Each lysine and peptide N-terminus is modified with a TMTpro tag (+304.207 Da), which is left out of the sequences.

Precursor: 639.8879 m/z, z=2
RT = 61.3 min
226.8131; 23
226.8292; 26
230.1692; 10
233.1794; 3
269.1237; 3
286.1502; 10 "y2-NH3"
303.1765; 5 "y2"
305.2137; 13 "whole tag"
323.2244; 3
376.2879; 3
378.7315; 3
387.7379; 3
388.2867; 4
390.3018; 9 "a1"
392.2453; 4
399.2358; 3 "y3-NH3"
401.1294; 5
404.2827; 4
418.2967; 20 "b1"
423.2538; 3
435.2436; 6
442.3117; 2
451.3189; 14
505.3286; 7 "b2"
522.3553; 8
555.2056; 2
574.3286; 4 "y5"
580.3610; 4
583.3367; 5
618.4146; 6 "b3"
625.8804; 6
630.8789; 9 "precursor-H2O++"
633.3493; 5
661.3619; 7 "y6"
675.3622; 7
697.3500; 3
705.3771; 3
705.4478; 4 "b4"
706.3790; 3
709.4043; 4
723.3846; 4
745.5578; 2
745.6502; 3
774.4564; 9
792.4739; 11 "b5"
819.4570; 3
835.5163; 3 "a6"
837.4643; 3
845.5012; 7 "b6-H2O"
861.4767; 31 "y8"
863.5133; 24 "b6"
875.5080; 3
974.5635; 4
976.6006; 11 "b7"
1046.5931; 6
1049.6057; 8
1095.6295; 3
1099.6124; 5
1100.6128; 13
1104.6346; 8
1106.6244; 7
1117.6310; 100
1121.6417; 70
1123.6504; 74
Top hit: ISLSSAIQR
Chance of being right: 0.75
Alternative assignments: ISISSAIQR, probability 0.25
Observed mass: 1277.761 Da

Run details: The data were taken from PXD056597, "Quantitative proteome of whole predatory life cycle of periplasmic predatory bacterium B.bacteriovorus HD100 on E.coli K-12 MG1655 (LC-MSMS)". The sample originates from Bdellovibrio bacteriovorus HD100. Recorded for this sample: strain: HD100 and K-12 MG1655; material: cell pellet; genotype: wild type; medium: Ca/HEPES buffer. Cleavage enzyme: trypsin. Instrument for these spectra: Orbitrap Fusion Lumos.